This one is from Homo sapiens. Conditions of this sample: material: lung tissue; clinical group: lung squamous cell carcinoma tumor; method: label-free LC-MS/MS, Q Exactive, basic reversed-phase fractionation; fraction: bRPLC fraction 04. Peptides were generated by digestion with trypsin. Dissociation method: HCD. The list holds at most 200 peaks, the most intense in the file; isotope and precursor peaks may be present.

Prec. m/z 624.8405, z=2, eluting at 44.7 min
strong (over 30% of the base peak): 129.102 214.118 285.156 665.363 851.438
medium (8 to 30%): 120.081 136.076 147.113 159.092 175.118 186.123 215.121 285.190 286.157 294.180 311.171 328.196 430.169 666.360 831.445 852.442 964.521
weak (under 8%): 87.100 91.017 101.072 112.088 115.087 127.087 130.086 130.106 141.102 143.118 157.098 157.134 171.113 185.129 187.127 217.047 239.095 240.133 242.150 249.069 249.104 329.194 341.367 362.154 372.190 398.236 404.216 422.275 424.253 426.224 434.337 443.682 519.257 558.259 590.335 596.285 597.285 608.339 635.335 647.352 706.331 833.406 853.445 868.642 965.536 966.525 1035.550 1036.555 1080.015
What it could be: {"[Carbamyl]-GIALWGGEKFK": "confident, 99%"}
Modified residues: carbamylation on the N-terminus; Source protein: Eukaryotic translation initiation factor 3 subunit B (EIF3B, P55884); Location: 356-366; Organism: Homo sapiens; Measured neutral mass: 1247.666 Da
Assigned peaks:
147.113 y1 +K
294.180 y2 +F
422.275 y3 +K
608.339 y5 +GE
665.363 y6 +G
851.438 y7 +W
426.224 y7++
964.521 y8 +L
1035.550 y9 +A
214.118 b2 +[Carbamyl]-GI
285.156 b3 +A
398.236 b4 +L
129.102 y1-H2O
130.086 y1-NH3
590.335 y5-H2O
647.352 y6-H2O
186.123 a2
157.134 int IA-CO
185.129 int IA
372.190 int GGEK
430.169 int WGGE
120.081 immonium F
159.092 immonium W
130.106 y1-H2O iso1
187.127 a2 iso1
215.121 b2 iso1
286.157 b3 iso1
852.442 y7 iso1
853.445 y7 iso2
1036.555 y9 iso1